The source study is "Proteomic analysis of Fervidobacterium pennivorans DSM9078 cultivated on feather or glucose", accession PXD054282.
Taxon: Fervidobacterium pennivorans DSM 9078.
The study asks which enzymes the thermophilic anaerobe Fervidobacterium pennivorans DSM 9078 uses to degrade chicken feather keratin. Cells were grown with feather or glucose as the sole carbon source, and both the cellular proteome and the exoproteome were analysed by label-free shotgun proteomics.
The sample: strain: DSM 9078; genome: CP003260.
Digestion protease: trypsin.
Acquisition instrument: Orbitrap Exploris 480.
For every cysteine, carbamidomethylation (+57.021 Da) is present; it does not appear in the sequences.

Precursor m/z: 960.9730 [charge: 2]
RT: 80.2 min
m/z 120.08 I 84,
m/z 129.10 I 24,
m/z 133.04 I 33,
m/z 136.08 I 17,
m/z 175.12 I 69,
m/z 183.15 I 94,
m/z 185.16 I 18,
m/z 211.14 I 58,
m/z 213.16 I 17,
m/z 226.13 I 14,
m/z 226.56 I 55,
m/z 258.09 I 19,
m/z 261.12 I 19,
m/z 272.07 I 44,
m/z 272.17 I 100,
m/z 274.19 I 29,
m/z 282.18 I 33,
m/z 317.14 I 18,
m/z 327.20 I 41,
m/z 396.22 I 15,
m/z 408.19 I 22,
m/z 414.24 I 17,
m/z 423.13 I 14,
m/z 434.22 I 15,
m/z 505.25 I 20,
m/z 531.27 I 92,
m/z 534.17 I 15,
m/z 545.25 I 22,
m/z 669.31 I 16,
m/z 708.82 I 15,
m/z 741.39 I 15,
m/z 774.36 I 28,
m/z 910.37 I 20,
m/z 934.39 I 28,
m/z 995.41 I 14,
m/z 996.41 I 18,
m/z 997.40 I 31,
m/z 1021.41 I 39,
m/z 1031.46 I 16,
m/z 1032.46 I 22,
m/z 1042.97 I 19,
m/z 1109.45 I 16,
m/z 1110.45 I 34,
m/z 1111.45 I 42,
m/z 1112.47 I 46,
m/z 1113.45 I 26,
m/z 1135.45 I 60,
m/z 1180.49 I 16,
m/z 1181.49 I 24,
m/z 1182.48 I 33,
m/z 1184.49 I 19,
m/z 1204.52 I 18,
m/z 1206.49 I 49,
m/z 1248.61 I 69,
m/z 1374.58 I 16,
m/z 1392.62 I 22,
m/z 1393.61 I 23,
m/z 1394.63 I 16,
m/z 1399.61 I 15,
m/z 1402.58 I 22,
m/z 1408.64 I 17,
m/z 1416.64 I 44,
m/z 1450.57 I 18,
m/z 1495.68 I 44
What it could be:
- VINVSCPYDLDEEVLR 0.90
PTMs: only the fixed ones
Monoisotopic mass: 1919.9299 Da
Error: +0.8 ppm
Share of listed intensity explained: 17%
Peptide ends: one end was not made by the enzyme
Stretches of unproven order: V1-I2, P7-L15
Peak identities: {"133.04": "Imm-C(cam)", "136.08": "Imm-Y", "175.12": "y(1)", "185.16": "a(2)", "213.16": "b(2)", "327.20": "b(3)", "1031.46": "b(9)-NH3", "1248.61": "y(10)", "1408.64": "y(11)", "1495.68": "y(12)"}